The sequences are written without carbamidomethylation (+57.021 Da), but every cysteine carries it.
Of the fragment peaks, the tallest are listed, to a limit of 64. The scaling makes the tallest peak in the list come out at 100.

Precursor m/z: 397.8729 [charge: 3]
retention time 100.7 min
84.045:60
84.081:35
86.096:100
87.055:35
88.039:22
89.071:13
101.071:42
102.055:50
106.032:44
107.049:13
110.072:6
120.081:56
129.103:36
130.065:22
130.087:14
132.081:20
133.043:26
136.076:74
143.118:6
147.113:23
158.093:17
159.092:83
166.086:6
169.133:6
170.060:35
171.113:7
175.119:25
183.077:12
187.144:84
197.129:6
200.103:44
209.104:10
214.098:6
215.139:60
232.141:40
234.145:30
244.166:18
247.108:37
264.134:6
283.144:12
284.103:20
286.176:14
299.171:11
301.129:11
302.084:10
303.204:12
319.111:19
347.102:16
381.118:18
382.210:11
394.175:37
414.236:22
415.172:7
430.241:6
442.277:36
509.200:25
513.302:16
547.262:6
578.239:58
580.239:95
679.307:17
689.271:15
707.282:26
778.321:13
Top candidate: TIAQVVADCSK
Match confidence: secure, 99%
Modifications: only the fixed ones
Chemical formula: C49H86N14O18S
Bonds covered: 9 of 10
Residues the ladder does not order: T1-I2
Matched peaks: 147.113 is y1, 234.145 is y2, 394.175 is y3, 509.200 is y4, 580.239 is y5, 679.307 is y6, 215.139 is b2, 286.176 is b3, 414.236 is b4, 513.302 is b5, 129.103 is y1-18, 130.087 is y1-17, 197.129 is b2-18, 187.144 is a2, 299.171 is int AQV, 347.102 is int ADC, 84.045 is Q-17 immonium, 84.081 is K-17 immonium, 86.096 is L/I immonium, 88.039 is D immonium, 101.071 is Q immonium, 133.043 is C(cam) immonium

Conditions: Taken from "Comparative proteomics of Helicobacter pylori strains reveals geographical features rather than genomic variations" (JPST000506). Sample details: organism: Helicobacter pylori. Proteins were proteolysed with trypsin.